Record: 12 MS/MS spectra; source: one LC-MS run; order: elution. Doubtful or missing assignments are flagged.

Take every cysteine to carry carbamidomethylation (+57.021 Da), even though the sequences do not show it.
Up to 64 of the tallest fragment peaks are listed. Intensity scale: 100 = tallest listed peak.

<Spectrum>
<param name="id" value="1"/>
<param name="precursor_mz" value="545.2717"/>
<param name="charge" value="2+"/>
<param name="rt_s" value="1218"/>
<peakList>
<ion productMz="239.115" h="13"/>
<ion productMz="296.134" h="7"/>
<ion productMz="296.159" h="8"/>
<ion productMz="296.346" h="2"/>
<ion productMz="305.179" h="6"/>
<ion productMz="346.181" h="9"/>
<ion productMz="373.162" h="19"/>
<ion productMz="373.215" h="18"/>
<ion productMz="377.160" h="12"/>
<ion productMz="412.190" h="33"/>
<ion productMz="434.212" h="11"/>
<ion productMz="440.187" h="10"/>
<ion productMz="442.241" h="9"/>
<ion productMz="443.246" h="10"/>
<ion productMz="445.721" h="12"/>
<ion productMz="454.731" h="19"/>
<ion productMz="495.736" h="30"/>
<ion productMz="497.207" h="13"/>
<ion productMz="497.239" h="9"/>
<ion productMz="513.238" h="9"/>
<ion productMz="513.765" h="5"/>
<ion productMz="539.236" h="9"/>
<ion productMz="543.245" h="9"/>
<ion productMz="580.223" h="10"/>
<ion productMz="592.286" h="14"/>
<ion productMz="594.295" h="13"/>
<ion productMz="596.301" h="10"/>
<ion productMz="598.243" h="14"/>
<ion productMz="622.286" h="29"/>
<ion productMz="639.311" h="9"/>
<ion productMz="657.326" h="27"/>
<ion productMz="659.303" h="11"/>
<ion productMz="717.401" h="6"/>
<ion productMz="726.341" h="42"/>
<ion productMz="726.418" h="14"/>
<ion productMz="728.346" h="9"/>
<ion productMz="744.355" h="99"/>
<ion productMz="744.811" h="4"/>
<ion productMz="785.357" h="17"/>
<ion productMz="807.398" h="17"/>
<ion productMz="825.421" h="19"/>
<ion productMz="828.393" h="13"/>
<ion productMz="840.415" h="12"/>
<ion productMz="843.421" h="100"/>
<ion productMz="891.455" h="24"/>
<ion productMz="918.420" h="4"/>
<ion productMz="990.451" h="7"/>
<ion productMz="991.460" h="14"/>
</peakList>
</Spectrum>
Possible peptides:
- VM[Oxidation]VSGTGHTGK [99%]
Mods: oxidation on M2
Neutral mass: 1088.529 Da
Explained peaks: y3 305.18, y4 442.24, y7 657.33, y8 744.36, y9 843.42, y10 990.45, y10(2+) 495.74, b3 346.18, b8 785.36, y7-H2O 639.31, y8-H2O 726.34, y9-H2O 825.42, int TGH 296.13

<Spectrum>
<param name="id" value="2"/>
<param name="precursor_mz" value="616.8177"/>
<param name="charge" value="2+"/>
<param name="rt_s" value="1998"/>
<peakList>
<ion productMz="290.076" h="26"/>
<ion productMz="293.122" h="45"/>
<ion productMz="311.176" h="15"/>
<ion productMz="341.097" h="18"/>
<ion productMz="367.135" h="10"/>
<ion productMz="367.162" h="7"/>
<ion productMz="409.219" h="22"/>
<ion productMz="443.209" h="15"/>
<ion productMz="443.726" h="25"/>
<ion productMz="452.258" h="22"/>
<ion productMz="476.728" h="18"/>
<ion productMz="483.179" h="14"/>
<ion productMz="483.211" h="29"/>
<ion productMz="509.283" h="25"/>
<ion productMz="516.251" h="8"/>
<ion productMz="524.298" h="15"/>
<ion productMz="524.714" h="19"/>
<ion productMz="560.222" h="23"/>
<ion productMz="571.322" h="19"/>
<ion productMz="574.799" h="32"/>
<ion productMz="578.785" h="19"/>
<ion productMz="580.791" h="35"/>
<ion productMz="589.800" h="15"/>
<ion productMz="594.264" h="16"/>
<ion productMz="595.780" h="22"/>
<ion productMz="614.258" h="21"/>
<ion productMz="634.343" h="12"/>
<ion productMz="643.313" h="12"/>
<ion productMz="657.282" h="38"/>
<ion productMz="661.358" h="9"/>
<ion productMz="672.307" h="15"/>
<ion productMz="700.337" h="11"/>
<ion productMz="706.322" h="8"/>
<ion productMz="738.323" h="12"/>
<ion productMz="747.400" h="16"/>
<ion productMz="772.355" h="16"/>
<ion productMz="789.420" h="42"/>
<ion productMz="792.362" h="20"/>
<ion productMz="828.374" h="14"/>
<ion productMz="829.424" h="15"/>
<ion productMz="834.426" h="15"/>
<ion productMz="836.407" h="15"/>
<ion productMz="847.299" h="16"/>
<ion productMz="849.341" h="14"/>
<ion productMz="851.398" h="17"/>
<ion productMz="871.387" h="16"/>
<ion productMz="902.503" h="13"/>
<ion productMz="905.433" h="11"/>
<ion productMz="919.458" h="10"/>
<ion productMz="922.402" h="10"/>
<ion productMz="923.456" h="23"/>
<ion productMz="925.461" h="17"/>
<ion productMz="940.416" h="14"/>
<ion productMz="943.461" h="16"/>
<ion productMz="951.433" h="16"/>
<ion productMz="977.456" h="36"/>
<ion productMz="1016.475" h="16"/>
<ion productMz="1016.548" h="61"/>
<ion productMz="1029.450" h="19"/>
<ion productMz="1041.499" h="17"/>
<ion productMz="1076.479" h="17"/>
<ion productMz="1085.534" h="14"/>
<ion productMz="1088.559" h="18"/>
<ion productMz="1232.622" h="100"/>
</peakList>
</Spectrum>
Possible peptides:
- SENIQHTLYK [90%]
Mods: none
Neutral mass: 1231.621 Da
Explained peaks: y4 524.30, y5 661.36, y6 789.42, y7 902.50, y8 1016.55, b8 923.46, b7-H2O 792.36, b8-H2O 905.43, parent 1232.62

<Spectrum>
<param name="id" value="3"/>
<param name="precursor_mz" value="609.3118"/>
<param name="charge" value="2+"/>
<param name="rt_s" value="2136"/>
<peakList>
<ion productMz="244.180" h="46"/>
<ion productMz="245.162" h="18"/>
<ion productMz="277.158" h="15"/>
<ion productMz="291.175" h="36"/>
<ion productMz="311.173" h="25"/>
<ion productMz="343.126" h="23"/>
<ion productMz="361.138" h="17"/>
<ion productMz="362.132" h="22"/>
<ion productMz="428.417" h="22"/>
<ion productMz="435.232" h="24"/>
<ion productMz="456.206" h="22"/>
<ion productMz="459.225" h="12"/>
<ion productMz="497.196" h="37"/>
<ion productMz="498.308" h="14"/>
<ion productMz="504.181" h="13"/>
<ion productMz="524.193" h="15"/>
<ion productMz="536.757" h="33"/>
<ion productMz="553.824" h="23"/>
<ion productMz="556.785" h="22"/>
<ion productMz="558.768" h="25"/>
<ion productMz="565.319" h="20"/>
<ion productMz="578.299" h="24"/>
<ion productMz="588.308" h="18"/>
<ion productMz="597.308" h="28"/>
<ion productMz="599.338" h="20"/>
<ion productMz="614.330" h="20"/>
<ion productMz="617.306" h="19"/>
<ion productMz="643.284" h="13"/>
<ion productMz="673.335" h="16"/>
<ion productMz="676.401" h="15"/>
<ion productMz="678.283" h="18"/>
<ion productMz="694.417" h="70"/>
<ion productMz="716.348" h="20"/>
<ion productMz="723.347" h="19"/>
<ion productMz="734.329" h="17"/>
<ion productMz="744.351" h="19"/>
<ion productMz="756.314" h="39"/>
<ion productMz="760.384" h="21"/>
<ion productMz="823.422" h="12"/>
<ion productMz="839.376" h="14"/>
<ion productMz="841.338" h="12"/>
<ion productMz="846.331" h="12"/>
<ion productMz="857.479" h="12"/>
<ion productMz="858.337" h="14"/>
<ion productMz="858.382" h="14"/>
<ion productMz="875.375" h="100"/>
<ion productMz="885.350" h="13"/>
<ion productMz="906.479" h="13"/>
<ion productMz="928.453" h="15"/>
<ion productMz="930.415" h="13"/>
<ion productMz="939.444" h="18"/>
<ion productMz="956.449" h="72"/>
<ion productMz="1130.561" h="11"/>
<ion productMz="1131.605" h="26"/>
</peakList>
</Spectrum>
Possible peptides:
- SGDTYLHTVPK [90%]
Mods: none
Neutral mass: 1216.609 Da
Explained peaks: y5(2+) 291.18, y6 694.42, y7 857.48, y10 1130.56, b4 361.14, b5 524.19, b8 875.38, y6-H2O 676.40, y10-H2O(2+) 556.79, b4-H2O 343.13, b7-H2O 756.31, b9-H2O 956.45, int HTVP 435.23

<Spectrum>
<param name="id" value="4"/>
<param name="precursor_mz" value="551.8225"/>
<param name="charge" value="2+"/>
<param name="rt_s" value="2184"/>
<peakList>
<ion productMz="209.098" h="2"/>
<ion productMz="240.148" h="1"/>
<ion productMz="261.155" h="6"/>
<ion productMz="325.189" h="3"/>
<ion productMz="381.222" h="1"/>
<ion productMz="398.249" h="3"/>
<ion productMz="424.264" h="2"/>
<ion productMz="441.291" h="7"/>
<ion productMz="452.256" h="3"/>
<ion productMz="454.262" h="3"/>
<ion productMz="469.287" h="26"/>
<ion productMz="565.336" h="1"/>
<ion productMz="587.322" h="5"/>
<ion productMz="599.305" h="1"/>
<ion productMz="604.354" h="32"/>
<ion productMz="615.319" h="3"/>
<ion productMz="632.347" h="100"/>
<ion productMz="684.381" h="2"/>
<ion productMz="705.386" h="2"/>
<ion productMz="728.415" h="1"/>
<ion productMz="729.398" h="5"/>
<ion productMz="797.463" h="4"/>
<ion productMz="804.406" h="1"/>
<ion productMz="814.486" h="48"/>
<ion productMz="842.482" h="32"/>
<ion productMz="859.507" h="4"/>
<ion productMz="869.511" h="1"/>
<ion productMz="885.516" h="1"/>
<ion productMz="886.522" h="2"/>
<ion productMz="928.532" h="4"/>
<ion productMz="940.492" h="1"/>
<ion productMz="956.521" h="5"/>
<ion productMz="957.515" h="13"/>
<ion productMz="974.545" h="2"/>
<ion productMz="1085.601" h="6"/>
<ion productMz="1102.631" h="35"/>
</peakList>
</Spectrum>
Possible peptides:
- RQLAYPINK [99%]
Mods: none
Neutral mass: 1101.630 Da
Explained peaks: y2 261.16, y6 705.39, b3 398.25, b4 469.29, b5 632.35, b6 729.40, b7 842.48, b8 956.52, y4-NH3 454.26, b3-NH3 381.22, b4-NH3 452.26, b5-NH3 615.32, a4 441.29, a5 604.35, a7 814.49, a8 928.53, parent 1102.63

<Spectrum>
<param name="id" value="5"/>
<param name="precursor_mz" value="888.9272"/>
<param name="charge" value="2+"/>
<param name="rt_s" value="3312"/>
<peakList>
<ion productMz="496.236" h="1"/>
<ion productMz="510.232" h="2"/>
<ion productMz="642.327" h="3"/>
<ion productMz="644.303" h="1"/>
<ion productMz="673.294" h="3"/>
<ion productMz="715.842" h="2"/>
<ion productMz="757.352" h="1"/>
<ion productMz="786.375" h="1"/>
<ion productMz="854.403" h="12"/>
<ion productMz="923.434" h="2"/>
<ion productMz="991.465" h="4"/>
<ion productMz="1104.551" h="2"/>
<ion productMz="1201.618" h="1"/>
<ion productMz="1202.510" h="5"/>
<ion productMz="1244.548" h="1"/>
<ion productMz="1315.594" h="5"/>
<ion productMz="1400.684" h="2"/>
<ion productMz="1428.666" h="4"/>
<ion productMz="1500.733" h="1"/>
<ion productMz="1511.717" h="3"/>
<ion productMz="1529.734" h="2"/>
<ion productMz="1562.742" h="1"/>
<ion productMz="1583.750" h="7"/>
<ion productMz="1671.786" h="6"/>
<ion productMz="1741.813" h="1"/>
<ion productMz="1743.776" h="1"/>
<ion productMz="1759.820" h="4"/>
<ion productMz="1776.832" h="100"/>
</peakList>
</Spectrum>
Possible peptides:
- SQFFYIHPDNPQQR [90%]
Mods: none
Neutral mass: 1775.840 Da
Explained peaks: y5 642.33, y6 757.35, y7 854.40, y8 991.47, y8(2+) 496.24, y9 1104.55, b4 510.23, b5 673.29, b6 786.38, b7 923.43, y13-H2O 1671.79, parent 1776.83

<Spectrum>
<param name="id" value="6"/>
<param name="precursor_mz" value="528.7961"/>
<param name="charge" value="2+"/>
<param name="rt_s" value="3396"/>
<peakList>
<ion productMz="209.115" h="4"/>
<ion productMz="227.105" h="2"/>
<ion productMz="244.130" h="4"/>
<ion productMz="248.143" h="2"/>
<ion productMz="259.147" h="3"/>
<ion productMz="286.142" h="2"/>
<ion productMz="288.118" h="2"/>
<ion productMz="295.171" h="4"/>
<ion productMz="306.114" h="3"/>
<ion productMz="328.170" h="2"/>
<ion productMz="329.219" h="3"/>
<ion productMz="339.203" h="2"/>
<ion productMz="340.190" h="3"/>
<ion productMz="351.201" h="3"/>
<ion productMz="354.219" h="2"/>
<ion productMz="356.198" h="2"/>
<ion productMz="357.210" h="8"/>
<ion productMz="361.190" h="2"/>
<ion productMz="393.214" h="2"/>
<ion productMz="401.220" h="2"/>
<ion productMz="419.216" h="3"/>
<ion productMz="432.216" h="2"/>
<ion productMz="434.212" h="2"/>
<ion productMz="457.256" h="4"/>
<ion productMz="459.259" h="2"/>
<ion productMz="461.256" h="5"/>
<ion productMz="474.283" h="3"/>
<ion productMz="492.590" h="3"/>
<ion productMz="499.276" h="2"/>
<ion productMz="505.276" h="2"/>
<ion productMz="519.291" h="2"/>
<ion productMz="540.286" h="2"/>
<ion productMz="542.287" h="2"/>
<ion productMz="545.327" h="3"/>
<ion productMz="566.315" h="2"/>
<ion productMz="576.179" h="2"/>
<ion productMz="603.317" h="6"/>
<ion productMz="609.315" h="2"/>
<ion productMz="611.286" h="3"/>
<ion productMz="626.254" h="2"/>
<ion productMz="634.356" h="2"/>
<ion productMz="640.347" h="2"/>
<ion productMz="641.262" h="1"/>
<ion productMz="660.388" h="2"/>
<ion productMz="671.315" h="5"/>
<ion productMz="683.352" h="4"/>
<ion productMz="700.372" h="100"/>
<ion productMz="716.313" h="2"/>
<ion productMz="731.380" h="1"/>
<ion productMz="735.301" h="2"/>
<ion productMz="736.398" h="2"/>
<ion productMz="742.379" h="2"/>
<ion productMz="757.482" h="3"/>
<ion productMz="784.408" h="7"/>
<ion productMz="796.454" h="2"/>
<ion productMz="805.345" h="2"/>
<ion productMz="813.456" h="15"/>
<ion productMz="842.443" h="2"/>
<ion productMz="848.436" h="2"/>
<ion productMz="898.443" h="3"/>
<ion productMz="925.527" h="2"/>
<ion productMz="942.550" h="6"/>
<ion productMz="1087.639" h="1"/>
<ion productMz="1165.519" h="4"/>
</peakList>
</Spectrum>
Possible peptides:
- DKLPELWR [98%]
Mods: none
Neutral mass: 1055.578 Da
Explained peaks: y2 361.19, y3 474.28, y4 603.32, y5 700.37, y6 813.46, b2 244.13, b3 357.21, y3-NH3 457.26, y5-NH3 683.35, b2-NH3 227.11, b3-H2O 339.20, b3-NH3 340.19, a3 329.22

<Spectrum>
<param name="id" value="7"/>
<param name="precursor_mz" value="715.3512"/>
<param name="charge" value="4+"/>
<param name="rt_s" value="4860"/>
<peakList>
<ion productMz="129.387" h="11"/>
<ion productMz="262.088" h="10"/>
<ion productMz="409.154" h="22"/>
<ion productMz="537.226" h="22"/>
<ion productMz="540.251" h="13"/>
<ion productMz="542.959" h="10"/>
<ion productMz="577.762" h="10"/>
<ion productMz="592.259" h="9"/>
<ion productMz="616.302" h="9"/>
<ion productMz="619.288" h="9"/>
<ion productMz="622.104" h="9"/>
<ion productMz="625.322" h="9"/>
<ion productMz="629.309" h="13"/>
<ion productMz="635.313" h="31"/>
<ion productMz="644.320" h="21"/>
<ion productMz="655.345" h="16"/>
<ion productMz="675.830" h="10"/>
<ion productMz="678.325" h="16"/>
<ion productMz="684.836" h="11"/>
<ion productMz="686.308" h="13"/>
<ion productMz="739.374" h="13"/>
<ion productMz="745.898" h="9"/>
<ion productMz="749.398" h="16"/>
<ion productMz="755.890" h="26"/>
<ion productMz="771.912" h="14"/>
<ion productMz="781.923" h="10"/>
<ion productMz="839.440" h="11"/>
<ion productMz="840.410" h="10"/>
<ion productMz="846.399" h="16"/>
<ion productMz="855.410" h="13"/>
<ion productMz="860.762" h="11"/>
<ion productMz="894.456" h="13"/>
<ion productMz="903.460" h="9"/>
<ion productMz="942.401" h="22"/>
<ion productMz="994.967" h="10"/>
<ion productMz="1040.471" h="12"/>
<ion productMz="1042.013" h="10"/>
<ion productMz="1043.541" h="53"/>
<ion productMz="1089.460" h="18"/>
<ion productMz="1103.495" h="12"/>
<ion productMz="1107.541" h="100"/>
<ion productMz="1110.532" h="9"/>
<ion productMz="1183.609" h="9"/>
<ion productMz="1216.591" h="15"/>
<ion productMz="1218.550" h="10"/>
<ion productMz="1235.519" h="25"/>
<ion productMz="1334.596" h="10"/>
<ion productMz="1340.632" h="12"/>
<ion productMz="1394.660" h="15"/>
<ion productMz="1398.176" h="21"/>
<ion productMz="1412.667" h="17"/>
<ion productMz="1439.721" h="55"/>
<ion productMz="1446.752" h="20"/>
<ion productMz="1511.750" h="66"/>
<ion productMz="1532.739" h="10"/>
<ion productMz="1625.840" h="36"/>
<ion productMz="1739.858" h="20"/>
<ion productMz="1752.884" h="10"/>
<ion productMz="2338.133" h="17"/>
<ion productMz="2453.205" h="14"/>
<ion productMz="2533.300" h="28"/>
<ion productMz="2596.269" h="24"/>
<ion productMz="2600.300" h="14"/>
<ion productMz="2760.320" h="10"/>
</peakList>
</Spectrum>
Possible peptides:
- NM[Oxidation]FIRPSDEELAGFKPDFIVM[Oxidation]NGAK [90%]
Mods: oxidation on M2 and oxidation on M21
Neutral mass: 2857.376 Da
Explained peaks: y6 635.31, y10 1107.54, y13 1439.72, y14(2+) 755.89, y16 1752.88, b2 262.09, b3 409.15, b5 678.33, b10 1235.52, y10-CH4SO 1043.54, y22-H2O(2+) 1216.59, y23-CH4SO 2533.30, b9-NH3 1089.46, b13-CH4SO 1412.67

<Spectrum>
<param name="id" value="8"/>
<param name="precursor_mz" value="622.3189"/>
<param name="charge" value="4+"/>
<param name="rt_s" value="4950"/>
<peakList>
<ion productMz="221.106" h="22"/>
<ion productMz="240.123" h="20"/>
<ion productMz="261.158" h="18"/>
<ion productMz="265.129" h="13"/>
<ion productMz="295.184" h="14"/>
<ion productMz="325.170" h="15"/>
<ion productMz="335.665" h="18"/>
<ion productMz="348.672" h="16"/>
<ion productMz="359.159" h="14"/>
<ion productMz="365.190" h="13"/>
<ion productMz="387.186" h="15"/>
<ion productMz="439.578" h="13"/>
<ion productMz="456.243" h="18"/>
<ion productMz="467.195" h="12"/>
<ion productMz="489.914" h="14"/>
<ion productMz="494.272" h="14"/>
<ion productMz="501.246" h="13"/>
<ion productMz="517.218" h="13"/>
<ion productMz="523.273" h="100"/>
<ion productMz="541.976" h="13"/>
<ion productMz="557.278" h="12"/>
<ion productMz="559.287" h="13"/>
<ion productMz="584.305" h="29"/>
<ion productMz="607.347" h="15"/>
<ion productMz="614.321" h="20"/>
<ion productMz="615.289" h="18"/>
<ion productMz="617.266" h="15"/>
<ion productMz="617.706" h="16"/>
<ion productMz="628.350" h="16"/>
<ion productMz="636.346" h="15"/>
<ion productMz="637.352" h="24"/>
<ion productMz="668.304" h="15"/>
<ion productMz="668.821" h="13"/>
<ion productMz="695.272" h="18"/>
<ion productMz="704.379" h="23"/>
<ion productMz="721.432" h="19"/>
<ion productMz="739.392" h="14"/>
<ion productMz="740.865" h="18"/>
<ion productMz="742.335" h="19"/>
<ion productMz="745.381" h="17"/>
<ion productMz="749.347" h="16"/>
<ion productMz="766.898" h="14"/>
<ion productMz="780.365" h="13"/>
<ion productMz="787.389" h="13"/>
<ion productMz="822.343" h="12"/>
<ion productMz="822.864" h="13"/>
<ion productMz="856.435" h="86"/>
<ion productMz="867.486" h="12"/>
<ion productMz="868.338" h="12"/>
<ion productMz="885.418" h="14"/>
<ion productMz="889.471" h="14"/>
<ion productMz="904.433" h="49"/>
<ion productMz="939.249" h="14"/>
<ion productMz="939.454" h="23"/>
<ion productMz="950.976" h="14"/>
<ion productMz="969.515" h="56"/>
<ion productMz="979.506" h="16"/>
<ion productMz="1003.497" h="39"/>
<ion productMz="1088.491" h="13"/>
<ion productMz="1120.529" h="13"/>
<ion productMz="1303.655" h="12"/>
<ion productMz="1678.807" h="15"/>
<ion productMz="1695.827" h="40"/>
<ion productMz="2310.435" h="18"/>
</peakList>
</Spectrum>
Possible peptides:
- VGFDKVEIDPM[Oxidation]GNVLGYIGHGPR [60%]
Neutral mass: 2485.246 Da
Explained peaks: y5 523.27, y6 636.35, y8 856.44, y9 969.52, b9 1003.50, b6-H2O 628.35, b11-H2O(2+) 615.29, int IGHG 365.19

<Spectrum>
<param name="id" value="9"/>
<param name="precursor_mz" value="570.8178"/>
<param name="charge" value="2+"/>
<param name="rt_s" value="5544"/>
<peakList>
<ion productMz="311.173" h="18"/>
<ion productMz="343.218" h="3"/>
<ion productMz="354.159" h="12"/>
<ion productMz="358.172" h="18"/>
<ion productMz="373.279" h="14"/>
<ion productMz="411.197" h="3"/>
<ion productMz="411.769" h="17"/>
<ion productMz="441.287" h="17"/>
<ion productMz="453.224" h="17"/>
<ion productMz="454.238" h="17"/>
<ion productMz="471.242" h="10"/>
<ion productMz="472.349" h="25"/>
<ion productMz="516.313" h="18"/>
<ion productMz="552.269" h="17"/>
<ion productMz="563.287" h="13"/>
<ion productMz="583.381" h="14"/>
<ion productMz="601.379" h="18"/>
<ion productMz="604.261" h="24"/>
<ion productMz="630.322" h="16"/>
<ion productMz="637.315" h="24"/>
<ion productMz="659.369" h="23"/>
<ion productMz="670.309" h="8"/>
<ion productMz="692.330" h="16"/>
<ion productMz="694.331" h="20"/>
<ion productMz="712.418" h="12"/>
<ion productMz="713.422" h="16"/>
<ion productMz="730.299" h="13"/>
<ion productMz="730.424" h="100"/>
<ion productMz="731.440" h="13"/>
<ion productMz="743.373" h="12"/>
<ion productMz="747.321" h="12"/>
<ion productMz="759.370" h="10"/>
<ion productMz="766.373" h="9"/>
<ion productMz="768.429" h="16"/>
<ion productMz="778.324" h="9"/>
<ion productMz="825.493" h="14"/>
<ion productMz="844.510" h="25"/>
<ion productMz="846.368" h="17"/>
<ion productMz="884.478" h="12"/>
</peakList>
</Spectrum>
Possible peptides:
- [Gln->pyro-Glu]-QWLEEVLLK [90%]
Mods: cyclisation to pyroglutamate on the N-terminus
Neutral mass: 1139.621 Da
Explained peaks: y3 373.28, y4 472.35, y6 730.42, b3 411.20, y5-H2O 583.38, y6-H2O 712.42, y6-NH3 713.42, y7-H2O 825.49, int LEEV 471.24

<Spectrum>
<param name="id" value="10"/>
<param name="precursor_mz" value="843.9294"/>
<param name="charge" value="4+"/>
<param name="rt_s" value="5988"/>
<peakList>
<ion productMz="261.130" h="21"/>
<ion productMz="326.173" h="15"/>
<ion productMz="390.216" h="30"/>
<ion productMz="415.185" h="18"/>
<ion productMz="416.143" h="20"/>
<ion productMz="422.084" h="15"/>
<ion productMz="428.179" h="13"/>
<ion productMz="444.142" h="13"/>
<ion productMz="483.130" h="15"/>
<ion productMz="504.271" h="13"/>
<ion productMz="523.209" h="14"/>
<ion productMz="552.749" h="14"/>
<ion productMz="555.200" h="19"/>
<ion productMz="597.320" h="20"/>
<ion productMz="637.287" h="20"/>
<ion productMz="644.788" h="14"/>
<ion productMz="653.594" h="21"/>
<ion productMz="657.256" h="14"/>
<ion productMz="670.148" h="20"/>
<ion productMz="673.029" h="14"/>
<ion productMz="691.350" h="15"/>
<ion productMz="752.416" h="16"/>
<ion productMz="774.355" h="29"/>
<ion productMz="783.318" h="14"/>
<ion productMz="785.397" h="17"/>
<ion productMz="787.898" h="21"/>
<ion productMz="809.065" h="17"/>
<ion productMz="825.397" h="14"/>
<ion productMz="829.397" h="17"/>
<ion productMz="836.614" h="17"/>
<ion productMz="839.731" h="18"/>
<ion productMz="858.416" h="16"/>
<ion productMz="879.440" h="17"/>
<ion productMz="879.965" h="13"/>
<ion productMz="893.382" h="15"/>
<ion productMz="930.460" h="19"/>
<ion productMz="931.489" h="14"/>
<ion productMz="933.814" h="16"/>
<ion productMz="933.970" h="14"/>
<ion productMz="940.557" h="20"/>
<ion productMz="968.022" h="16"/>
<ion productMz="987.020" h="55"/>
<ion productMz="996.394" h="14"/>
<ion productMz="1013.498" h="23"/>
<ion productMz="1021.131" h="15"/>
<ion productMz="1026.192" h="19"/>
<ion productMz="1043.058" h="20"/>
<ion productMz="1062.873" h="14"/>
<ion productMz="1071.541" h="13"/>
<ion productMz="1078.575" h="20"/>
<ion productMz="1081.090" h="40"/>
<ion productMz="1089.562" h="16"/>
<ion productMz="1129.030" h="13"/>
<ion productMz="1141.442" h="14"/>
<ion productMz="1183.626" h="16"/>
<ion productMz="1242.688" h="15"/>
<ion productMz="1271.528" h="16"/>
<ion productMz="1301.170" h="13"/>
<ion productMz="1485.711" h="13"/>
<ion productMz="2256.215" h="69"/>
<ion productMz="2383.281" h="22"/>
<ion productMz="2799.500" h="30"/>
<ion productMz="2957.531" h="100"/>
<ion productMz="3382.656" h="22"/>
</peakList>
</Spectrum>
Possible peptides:
- DANDTGSTEVQVALLTAQINHLQGHFAEHKK [60%]
Neutral mass: 3371.688 Da
Explained peaks: y18(2+) 1043.06, y19(2+) 1078.58, y20(3+) 752.42, y21 2383.28, y25 2799.50, y25(3+) 933.81, y27 2957.53, y29(3+) 1062.87, b4 416.14, y7-NH3 879.44, y21-NH3(2+) 1183.63, b13-NH3 1271.53

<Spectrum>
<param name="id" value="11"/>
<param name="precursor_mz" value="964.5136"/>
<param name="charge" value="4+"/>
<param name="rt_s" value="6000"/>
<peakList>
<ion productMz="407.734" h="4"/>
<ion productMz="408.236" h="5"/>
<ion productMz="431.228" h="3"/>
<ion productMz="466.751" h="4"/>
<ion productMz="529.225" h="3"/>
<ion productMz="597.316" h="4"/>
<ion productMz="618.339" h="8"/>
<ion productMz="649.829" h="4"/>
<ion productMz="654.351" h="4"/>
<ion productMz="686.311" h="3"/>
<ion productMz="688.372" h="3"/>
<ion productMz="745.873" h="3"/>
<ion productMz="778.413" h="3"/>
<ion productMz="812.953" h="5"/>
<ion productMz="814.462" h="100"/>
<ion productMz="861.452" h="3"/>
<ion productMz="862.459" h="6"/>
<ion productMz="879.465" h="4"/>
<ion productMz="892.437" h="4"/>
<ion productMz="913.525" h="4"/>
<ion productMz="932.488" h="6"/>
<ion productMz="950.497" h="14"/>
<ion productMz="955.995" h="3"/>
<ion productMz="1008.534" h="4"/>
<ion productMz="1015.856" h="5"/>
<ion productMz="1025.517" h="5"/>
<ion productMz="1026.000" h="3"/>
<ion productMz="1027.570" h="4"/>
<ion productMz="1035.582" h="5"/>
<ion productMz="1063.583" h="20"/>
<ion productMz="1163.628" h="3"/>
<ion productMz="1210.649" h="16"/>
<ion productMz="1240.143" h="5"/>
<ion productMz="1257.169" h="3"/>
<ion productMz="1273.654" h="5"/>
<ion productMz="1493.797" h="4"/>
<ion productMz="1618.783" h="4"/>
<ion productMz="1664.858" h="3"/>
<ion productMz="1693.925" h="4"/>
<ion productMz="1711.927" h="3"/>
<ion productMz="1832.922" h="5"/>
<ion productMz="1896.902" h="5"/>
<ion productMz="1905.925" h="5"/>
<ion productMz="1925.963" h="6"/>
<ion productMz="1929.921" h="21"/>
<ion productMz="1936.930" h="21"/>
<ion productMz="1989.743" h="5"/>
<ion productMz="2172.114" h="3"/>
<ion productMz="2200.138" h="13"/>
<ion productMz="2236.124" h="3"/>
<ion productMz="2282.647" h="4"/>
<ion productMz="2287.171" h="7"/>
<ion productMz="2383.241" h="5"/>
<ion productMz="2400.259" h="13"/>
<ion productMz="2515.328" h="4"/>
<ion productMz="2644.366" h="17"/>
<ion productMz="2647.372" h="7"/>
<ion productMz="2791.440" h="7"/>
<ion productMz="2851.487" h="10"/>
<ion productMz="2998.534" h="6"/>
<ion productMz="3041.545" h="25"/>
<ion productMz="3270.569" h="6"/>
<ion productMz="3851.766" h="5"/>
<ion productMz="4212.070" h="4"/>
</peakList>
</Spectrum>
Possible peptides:
- AIAHLGGSATAIFPAGGATGEHLVSLLADENVPVATVEAK [90%]
Mods: none
Neutral mass: 3854.025 Da
Explained peaks: y6 618.34, y8 814.46, y8(2+) 407.73, y9 913.53, y10 1027.57, b9 778.41, b10 879.47, b11 950.50, b12 1063.58, b13 1210.65, b14(2+) 654.35, b19 1664.86, b20(2+) 861.45, b24 2200.14, b25 2287.17, b26 2400.26, b27(2+) 1257.17, b32 3041.55, b10-H2O(2+) 431.23, b11-H2O 932.49, b11-H2O(2+) 466.75, b21-H2O 1832.92, a12 1035.58, int PVATVE 597.32

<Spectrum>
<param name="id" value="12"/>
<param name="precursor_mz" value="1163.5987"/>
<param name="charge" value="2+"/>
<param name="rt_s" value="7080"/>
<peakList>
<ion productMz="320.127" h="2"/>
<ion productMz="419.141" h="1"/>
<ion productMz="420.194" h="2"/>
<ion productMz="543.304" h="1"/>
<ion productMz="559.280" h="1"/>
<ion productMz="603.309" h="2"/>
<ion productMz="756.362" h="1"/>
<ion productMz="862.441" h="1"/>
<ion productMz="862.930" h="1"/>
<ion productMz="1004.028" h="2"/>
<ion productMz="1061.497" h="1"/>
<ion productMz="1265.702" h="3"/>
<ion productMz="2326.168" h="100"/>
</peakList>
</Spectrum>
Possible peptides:
- DGFVIAGGGGMVVVEELEHALAR [60%]
Neutral mass: 2325.183 Da
Explained peaks: y11 1265.70, y17(2+) 862.44, y20(2+) 1004.03, b3 320.13, b6 603.31, b12 1061.50, b9-H2O 756.36, parent 2326.17

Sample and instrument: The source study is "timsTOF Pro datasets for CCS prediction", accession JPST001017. The biological material was derived from Escherichia coli. Tryptic digest of E. coli proteins, SCX StageTip fractionation, LC-MS/MS on timsTOF Pro with trapped ion mobility. Recorded for this sample: run type: fraction series; extract: tryptic digest, SCX StageTip fractionation; fraction: SCX fraction 1. The digest was prepared with trypsin. Acquisition instrument: timsTOF Pro.